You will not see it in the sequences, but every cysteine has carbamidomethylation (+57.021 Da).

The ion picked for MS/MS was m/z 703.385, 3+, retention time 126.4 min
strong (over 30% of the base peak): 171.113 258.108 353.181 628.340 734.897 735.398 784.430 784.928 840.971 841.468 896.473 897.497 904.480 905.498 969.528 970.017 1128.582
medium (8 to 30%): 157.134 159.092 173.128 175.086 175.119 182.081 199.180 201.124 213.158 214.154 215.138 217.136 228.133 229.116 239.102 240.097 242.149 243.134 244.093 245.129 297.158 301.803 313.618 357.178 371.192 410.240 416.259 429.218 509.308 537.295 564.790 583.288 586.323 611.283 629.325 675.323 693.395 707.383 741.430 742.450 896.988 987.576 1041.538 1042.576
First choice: AVEQLVGGLLSHYLPDLQR [0.99]
Chemical formula: C95H154N26O28
Explained intensity: 54%
Source protein: Biogenesis of lysosome-related organelles complex 1 subunit 6 (Bloc1s6, G3HMD4)
Position in protein: 48-66
Measured neutral mass: 2107.133 Da
Order not shown by the fragments: A1-V2, E3-Q4, G7-L10, P15-D16, L17-Q18
Peak identities: y14^2 13C at 784.93 | y13^2 13C at 735.40 | y13^2 at 734.90 | y5 at 628.34 | y15^2 13C at 841.47 | y14^2 at 784.43 | b2 at 171.11 | y15^2 at 840.97 | y17^2 at 969.53 | y7 at 904.48 | y9 at 1128.58 | int EQL-H2O at 353.18 | y1 at 175.12 | y3 at 416.26 | y6 at 741.43 | y8 at 1041.54 | int VEQ at 357.18 | int GGL at 228.13 | int EQL at 371.19 | y9^2 at 564.79

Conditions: The sample derives from Cricetulus griseus. Conditions of this sample: strain: CHO-K1 (monoclonal antibody producing); material: cells; medium: SFM-II; treatment: temperature shift to 31 °C. The peptides come from proteins digested with trypsin. The measurements used Orbitrap Eclipse as the mass spectrometer and HCD for fragmentation.